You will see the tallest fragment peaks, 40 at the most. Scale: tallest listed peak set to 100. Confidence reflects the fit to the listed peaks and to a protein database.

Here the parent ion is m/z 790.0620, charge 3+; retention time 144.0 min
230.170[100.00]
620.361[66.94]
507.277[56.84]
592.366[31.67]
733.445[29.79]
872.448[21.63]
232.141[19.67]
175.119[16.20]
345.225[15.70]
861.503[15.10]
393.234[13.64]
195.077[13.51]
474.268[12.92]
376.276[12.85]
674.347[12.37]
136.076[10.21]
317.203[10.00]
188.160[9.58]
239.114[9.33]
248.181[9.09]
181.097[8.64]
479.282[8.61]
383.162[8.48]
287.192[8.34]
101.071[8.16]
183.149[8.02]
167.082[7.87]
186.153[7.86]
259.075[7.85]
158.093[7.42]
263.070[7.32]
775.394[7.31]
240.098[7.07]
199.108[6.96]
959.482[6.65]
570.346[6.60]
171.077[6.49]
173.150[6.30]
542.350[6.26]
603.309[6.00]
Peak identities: 101.07: immonium Q; 136.08: immonium Y; 158.09: y1-NH3+; 175.12: y1+; 181.10: internal-PT-H2O; 199.11: internal-PT; 230.17: cleaved tag; 232.14: y2+; 263.07: internal-M(+15.99)D; 345.23: y3+; 393.23: b1+; 474.27: y4+; 479.28: a2+; 507.28: b2+; 592.37: a3+; 603.31: y5+; 620.36: b3+; 674.35: y6+; 733.45: b4+; 775.39: y7+; 861.50: b5+; 872.45: y8+; 959.48: y9+
Top hit: (+229.16)-YNLLQQM(+15.99)DGTSPTAEEIGR
Posterior probability: 99%
Lower-ranked matches: none
Chemical formula: C97[13C]4H163N26[15N]O36S; Mass error: +2.6 ppm; Explained intensity: 77%; Observed mass: 2367.164 Da

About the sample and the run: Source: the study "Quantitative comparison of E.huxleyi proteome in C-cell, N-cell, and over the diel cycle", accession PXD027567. The sample was sourced from Emiliania huxleyi. Protease for the digest: trypsin. Mass spectrometer: Q Exactive HF. Fragmentation method: HCD.